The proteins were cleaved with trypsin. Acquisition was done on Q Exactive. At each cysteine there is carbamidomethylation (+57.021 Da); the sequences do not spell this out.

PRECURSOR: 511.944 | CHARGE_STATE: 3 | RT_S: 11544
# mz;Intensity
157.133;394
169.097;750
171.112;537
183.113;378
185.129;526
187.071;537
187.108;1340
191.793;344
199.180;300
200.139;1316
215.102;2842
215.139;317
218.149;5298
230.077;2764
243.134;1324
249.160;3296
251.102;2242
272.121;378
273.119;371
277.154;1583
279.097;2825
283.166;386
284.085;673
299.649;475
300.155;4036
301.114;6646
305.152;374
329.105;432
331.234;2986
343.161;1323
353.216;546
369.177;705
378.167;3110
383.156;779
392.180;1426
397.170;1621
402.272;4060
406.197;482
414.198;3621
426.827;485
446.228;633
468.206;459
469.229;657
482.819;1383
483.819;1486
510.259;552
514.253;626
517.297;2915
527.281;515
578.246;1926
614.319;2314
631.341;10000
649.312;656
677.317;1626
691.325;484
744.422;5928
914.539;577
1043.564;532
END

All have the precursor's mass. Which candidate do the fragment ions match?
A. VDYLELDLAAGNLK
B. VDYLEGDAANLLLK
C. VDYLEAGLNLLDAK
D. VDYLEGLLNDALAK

Best fit: D
Count of matched b and y ions: 4 for A, 5 for B, 6 for C and 11 for D.

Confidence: 0.99
Ions assigned: internal AL-CO = 157.133, internal GL = 171.112, internal AL = 185.129, internal EG = 187.071, a2 = 187.108, y2-H2O = 200.139, b2 = 215.102, internal LE-CO = 215.139, y2 = 218.149, internal ND = 230.077, internal LE = 243.134, internal YL-CO = 249.160, internal DY-CO = 251.102, internal YL = 277.154, internal DY = 279.097, internal LEG = 300.155, internal NDA = 301.114, y3 = 331.234, internal LND = 343.161, b3 = 378.167, internal DYL = 392.180, y4 = 402.272, internal YLE = 406.197, internal LNDA = 414.198, y5 = 517.297, y6-NH3 = 614.319, y6 = 631.341, b6 = 677.317, y7 = 744.422, y9 = 914.539, y10 = 1043.564